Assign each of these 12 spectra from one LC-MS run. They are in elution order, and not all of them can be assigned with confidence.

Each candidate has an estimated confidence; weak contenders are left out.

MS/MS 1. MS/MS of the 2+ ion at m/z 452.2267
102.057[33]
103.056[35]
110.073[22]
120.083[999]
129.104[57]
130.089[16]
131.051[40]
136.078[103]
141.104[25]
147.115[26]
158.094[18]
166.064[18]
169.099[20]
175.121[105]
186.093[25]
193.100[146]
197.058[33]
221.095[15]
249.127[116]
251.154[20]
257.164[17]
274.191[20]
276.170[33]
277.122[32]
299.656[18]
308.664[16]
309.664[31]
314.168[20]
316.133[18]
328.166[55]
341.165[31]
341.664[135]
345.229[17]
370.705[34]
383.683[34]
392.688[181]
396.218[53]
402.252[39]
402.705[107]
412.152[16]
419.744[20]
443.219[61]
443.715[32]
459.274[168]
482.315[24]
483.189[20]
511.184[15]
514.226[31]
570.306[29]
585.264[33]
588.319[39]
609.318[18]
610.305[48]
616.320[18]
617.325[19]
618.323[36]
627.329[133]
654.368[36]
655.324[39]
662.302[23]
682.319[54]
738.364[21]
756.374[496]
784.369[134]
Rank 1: FEGE[-18.0106]GGAVR (prob. 65%); something unlisted (prob. 35%)
Interpreted peaks:
120.08 → Imm-F
756.37 → y(8)
459.27 → y(5)
627.33 → y(7)
249.13 → a(2)
175.12 → y(1)
443.22 → parent-H2O^2
610.31 → y(7)-NH3
402.25 → y(4)
102.06 → Imm-E
277.12 → b(2)
443.72 → parent-NH3^2
570.31 → y(6)
738.36 → y(8)-H2O
314.17 → y(7)^2
274.19 → y(2)
316.13 → b(3)-H2O
609.32 → y(7)-H2O
158.09 → y(1)-NH3
345.23 → y(3)
257.16 → y(2)-NH3

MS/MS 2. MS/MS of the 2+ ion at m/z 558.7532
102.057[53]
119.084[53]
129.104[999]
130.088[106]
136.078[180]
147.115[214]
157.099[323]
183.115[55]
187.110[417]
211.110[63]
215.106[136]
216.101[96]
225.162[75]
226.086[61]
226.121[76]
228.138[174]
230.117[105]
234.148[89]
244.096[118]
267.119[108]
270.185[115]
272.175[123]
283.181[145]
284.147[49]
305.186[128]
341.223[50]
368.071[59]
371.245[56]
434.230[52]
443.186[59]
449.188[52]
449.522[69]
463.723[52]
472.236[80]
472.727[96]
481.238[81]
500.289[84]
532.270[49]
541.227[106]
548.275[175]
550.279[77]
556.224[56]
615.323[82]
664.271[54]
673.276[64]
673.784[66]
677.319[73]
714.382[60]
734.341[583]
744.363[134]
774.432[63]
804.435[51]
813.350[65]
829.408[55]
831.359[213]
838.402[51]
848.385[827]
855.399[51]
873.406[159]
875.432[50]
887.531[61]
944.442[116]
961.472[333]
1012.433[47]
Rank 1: NEEEDEVPR (prob. 90%)
Interpreted peaks:
873.41 → y(7)
744.36 → y(6)
272.18 → y(2)
244.10 → b(2)
216.10 → a(2)
500.29 → y(4)
615.32 → y(5)
226.09 → b(2)-H2O
371.25 → y(3)
102.06 → Imm-E
855.40 → y(7)-H2O

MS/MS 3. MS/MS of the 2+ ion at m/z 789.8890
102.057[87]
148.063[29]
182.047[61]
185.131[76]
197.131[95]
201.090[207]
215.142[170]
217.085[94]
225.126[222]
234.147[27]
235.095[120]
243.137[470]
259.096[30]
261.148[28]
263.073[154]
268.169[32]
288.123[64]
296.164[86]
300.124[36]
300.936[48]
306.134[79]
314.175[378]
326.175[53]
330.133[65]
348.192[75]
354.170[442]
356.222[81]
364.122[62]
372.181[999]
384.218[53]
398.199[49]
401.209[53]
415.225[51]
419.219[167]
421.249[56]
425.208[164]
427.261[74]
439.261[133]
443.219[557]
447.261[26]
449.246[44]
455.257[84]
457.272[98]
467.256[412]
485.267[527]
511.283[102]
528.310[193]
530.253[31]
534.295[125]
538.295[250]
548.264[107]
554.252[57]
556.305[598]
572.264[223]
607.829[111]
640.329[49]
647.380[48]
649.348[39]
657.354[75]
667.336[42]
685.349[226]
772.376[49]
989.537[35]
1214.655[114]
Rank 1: DM[+15.9949]TPQDNLISVNSK via the M+1 peak (prob. 90%)
Interpreted peaks:
263.07 → b(2)
534.30 → y(5)
1214.66 → y(11)
607.83 → y(11)^2
348.19 → y(3)
364.12 → b(3)
647.38 → y(6)
649.35 → y(12)-H2O^2
300.12 → b(3)-CH4SO
989.54 → y(9)
234.15 → y(2)
447.26 → y(4)

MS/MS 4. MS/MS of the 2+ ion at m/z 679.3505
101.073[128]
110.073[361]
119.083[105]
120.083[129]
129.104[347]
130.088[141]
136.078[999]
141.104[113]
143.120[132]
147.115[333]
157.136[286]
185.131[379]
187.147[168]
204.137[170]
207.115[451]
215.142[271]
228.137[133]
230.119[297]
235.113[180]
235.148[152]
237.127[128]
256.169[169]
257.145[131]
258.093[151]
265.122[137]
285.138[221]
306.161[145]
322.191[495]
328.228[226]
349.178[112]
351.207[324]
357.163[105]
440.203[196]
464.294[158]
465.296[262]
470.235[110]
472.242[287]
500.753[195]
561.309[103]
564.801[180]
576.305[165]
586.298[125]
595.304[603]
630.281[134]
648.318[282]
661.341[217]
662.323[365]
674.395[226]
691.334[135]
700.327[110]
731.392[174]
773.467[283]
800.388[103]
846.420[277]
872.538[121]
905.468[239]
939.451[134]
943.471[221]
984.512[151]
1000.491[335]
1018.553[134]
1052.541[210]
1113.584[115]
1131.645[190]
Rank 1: APHFTLN[+0.9840]NLSDK (prob. 95%)
Interpreted peaks:
595.30 → y(10)^2
110.07 → Imm-H
129.10 → y(1)-H2O
147.12 → y(1)
905.47 → y(8)
1052.54 → y(9)
576.31 → y(5)
306.16 → b(3)
130.09 → y(1)-NH3
691.33 → y(6)
120.08 → Imm-F
586.30 → y(10)-H2O^2
141.10 → a(2)
349.18 → y(3)

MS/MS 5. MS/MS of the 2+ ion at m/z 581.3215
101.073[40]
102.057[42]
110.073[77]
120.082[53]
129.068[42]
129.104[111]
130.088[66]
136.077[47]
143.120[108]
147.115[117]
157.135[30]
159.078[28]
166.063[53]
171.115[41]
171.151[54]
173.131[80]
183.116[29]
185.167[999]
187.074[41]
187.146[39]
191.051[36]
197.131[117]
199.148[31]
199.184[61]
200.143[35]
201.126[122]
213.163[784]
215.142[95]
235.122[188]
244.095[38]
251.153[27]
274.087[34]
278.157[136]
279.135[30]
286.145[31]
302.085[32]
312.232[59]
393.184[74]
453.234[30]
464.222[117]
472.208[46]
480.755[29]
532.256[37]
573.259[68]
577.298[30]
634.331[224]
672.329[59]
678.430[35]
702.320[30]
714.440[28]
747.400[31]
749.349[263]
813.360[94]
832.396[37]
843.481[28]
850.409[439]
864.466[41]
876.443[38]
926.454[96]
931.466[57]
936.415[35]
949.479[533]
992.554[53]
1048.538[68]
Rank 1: IVVTN[+0.9840]GIADMK (prob. 99%)
Interpreted peaks:
185.17 → a(2)
213.16 → b(2)
949.48 → y(9)
850.41 → y(8)
634.33 → y(6)
278.16 → y(2)
201.13 → int. VT
147.12 → y(1)
464.22 → y(4)
129.10 → y(1)-H2O
143.12 → int. GI-CO
173.13 → int. VT-CO
393.18 → y(3)
130.09 → y(1)-NH3
312.23 → b(3)
931.47 → y(9)-H2O
171.15 → int. VV-CO
171.12 → int. GI
187.07 → int. AD
832.40 → y(8)-H2O
286.15 → int. N[+0.9840]GI
199.15 → int. VV
183.12 → int. VT-H2O
159.08 → int. AD-CO

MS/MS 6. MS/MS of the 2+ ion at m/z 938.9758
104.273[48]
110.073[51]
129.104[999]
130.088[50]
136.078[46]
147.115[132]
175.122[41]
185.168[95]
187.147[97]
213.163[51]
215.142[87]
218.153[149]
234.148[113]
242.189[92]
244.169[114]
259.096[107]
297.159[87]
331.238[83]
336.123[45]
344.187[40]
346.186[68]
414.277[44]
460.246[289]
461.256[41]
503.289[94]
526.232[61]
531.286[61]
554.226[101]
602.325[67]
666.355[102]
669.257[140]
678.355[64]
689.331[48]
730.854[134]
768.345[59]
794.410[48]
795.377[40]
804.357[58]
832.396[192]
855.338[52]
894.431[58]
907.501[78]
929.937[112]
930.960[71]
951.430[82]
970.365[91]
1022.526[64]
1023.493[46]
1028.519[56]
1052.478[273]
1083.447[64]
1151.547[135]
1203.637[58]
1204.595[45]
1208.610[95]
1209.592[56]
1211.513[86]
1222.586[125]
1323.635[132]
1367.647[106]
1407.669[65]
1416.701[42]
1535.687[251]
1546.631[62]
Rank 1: VLKPDNWETDFAPESK via the M+1 peak (prob. 99%)
Interpreted peaks:
129.10 → y(1)-H2O
460.25 → y(4)
1535.69 → y(13)
832.40 → y(14)^2
147.12 → y(1)
234.15 → y(2)
185.17 → a(2)
678.36 → y(6)
531.29 → y(5)
768.35 → y(13)^2
894.43 → y(8)
213.16 → b(2)
130.09 → y(1)-NH3
1416.70 → b(12)

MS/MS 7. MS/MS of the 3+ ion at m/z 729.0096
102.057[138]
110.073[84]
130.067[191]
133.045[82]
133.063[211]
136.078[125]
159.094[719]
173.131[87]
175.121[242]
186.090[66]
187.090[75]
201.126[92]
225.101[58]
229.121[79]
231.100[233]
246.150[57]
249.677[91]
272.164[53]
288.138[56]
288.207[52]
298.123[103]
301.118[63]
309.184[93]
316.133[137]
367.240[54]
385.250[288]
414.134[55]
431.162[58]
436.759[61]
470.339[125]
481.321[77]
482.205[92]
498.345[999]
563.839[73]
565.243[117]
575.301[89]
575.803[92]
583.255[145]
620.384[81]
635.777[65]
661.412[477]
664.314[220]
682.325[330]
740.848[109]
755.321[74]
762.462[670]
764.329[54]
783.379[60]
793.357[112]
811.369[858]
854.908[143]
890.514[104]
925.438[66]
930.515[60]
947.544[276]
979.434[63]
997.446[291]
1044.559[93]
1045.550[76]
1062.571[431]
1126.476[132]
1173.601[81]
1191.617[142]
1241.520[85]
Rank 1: TEIYSHEHTGDPLLDAC[+57.0215]LN (prob. 90%)
Interpreted peaks:
997.45 → b(8)
231.10 → b(2)
133.06 → y(1)
854.91 → b(15)^2
102.06 → Imm-E
136.08 → Imm-Y
740.85 → b(13)^2
110.07 → Imm-H
133.05 → Imm-C(cam)
229.12 → y(2)-NH3
635.78 → b(11)^2
979.43 → b(8)-H2O
246.15 → y(2)

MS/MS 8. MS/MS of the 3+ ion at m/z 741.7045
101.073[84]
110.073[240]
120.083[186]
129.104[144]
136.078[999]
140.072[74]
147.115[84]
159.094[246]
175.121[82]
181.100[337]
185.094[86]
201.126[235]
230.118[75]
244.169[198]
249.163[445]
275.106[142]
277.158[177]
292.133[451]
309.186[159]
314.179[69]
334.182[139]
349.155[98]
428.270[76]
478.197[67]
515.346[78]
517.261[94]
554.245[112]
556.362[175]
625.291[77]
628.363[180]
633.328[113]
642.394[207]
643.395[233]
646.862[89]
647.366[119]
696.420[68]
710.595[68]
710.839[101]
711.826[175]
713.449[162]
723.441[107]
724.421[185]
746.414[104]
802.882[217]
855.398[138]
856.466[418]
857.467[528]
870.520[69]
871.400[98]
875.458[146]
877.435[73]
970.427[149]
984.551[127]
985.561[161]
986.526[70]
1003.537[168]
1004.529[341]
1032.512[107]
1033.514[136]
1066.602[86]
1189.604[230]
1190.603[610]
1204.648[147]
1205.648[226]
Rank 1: EVGYDKAPATWEELQDAATK via the M+1 peak (prob. 80%); something unlisted (prob. 20%)
Interpreted peaks:
136.08 → Imm-Y
159.09 → Imm-W
201.13 → a(2)
875.46 → y(8)
129.10 → y(1)-H2O
1033.51 → b(10)+i
633.33 → y(6)
1032.51 → b(10)
746.41 → y(7)
101.07 → Imm-Q
147.12 → y(1)

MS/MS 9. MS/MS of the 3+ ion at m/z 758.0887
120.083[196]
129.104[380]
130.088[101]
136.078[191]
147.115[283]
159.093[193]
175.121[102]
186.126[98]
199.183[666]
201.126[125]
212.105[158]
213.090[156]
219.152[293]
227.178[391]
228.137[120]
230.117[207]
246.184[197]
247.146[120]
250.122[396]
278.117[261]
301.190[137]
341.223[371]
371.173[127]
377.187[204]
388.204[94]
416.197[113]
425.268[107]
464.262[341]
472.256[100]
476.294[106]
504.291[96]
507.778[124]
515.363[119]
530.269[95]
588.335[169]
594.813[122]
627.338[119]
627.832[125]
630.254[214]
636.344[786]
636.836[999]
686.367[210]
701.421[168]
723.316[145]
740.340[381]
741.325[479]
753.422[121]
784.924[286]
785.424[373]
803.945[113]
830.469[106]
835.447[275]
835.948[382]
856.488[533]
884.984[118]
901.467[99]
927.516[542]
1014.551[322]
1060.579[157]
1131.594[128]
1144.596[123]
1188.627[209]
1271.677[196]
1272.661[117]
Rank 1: LLNYVTPDIVHVM[+15.9949]MN[+0.9840]GVIVK (prob. 45%); LLNYVTPDIVHVMM[+15.9949]N[+0.9840]GVIVK (prob. 35%); something unlisted (prob. 20%)
The doubt is over which residue is modified.
Interpreted peaks (best match):
199.18 → a(2)
227.18 → b(2)
835.95 → y(15)^2+i
129.10 → y(1)-H2O
785.42 → y(14)^2+i
341.22 → b(3)
784.92 → y(14)^2
147.12 → y(1)
835.45 → y(15)^2
377.19 → int. NYV
246.18 → y(2)
136.08 → Imm-Y
1144.60 → y(10)
515.36 → y(5)
884.98 → y(16)^2
476.29 → a(4)
130.09 → y(1)-NH3
504.29 → b(4)

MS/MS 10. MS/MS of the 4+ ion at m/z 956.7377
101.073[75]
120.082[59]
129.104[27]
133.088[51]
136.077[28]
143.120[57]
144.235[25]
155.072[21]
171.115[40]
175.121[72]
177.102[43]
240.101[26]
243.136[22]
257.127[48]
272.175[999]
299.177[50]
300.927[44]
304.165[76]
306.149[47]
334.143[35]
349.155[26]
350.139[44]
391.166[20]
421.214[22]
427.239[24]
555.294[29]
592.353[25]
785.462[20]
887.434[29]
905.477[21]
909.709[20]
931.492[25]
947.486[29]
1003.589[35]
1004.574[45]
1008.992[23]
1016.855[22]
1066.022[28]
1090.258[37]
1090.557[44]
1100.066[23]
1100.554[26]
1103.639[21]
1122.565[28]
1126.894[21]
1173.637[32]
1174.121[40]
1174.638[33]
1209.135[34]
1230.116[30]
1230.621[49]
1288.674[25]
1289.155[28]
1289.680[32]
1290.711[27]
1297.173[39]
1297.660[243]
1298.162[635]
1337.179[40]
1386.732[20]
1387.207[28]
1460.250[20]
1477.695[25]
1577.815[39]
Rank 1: GLQQQGYQFVTISELLENPAKPLHQYFGSEDER via the M+2 peak (prob. 75%); GLQQQGYQFVTISELLEN[+0.9840]PAKPLHQYFGSEDER via the M+1 peak (prob. 10%); something unlisted (prob. 15%)
The 1 Da shift has two readings: isotope or deamidation.
Interpreted peaks (best match):
304.17 → y(2)
101.07 → Imm-Q
175.12 → y(1)
120.08 → Imm-F
143.12 → a(2)
299.18 → b(3)
1230.62 → y(21)^2+i
1337.18 → y(23)^2
171.12 → b(2)
1230.12 → y(21)^2
555.29 → b(5)
887.43 → y(15)^2
136.08 → Imm-Y
1477.70 → y(12)
427.24 → b(4)
1008.99 → y(17)^2
1460.25 → y(25)^2
1386.73 → y(24)^2

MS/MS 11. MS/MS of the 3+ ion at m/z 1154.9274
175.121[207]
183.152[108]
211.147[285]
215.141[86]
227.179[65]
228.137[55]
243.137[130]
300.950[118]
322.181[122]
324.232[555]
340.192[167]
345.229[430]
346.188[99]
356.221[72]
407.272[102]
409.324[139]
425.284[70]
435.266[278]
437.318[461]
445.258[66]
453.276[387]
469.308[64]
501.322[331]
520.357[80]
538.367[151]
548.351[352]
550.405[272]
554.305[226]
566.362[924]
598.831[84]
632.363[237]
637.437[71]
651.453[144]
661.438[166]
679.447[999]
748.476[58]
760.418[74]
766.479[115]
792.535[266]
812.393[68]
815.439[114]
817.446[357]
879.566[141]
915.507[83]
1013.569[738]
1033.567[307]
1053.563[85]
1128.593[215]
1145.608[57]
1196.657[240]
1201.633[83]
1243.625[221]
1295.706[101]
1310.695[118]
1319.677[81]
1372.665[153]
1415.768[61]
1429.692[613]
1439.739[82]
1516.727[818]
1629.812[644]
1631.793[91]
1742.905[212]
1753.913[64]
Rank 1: GSASYNRVEELLSESSSIIENPNAVQELVNGR via the M+1 peak (prob. 90%)
Interpreted peaks:
1196.66 → y(11)
1128.59 → y(21)^2
175.12 → y(1)
1310.70 → y(12)
346.19 → y(3)
598.83 → y(11)^2
1439.74 → y(13)
1319.68 → b(12)
445.26 → y(4)

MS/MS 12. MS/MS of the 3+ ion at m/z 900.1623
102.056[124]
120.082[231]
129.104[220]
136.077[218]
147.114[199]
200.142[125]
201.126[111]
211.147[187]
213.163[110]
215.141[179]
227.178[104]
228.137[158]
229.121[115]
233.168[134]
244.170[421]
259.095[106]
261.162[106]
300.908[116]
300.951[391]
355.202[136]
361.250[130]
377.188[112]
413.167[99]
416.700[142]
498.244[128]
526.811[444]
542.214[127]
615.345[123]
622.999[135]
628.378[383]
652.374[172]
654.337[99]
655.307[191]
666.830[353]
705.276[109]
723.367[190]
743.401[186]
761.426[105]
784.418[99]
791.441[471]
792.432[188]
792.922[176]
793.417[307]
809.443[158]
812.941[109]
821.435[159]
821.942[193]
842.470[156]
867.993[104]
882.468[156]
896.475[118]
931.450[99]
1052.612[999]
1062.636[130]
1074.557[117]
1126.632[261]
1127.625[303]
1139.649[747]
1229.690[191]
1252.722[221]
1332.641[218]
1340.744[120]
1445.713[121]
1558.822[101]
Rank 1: KN[+0.9840]GTLIYPGEEELLSPLVQELEPK via the M+1 peak (prob. 90%)
Interpreted peaks:
1052.61 → y(9)
1139.65 → y(10)
791.44 → b(7)
526.81 → y(9)^2
244.17 → y(2)
628.38 → b(6)
666.83 → b(12)^2
1252.72 → y(11)
129.10 → y(1)-H2O
136.08 → Imm-Y
1332.64 → b(12)
147.11 → y(1)
723.37 → b(13)^2
211.15 → int. PL
743.40 → y(6)
215.14 → int. TL
228.14 → int. VQ
842.47 → y(7)
355.20 → y(3)-H2O
542.21 → int. PGEEE
200.14 → int. VQ-CO
102.06 → Imm-E
615.35 → y(5)
1445.71 → b(13)
896.48 → y(16)-H2O^2
1074.56 → b(10)
201.13 → int. LS
213.16 → int. LV
259.10 → int. EE
227.18 → int. LI
1558.82 → b(14)

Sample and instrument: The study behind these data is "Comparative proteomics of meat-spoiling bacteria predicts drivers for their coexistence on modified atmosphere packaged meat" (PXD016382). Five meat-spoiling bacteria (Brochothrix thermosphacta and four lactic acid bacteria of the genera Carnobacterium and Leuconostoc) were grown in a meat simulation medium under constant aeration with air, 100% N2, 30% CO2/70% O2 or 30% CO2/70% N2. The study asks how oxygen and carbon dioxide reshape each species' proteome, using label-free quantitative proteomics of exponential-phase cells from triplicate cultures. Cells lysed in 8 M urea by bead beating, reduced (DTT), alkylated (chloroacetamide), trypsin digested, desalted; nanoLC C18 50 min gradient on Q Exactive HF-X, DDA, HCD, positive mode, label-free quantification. Conditions of this sample: material: bacterial cells; medium: meat simulation medium; time: exponential growth phase. Digestion enzyme: trypsin. MS/MS on Q Exactive HF-X, fragmentation by HCD.